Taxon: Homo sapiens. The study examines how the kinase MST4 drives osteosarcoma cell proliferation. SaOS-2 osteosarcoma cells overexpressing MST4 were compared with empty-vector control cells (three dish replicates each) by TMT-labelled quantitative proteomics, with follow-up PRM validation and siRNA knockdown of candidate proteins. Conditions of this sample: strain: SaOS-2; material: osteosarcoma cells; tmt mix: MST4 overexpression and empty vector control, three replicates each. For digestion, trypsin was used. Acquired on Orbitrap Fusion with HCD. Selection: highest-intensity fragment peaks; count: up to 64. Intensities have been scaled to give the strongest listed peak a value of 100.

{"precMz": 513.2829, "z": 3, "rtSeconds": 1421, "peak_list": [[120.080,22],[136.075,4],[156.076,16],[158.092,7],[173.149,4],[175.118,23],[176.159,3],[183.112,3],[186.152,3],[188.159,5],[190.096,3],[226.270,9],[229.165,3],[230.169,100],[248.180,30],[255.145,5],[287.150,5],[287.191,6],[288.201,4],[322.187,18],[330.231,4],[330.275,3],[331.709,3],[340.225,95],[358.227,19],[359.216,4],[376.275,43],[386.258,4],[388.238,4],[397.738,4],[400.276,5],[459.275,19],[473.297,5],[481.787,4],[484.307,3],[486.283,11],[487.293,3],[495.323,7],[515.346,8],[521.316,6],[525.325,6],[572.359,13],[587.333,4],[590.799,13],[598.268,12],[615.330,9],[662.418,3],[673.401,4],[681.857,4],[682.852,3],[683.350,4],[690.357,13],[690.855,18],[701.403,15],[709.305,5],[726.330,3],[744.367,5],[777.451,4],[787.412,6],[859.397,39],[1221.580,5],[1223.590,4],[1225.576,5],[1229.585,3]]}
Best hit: [TMT6plex]-QQEEDFRK[TMT6plex] (prob. 0.99)
Modifications: a TMT 6/10/11-plex tag on the N-terminus and a TMT 6/10/11-plex tag on K8 | Elemental formula: C61[13C]8H110N16[15N]2O21 | Precursor mass error: -2.2 ppm | Bond coverage: 6 of 7 | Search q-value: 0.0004 | Protein's organism: Homo sapiens | Neutral mass: 1536.827 Da | Order taken from the database: F6-R7
What each peak is: 120.080 -> immonium F, 230.169 -> whole tag, 330.231 -> a1+, 331.709 -> y3-NH3++, 340.225 -> y3++, 358.227 -> b1+, 376.275 -> y1+, 397.738 -> y4++, 486.283 -> b2+, 515.346 -> y2-NH3+, 587.333 -> a3+, 615.330 -> b3+, 662.418 -> y3-NH3+, 744.367 -> b4+, 777.451 -> y4-NH3+, 859.397 -> b5+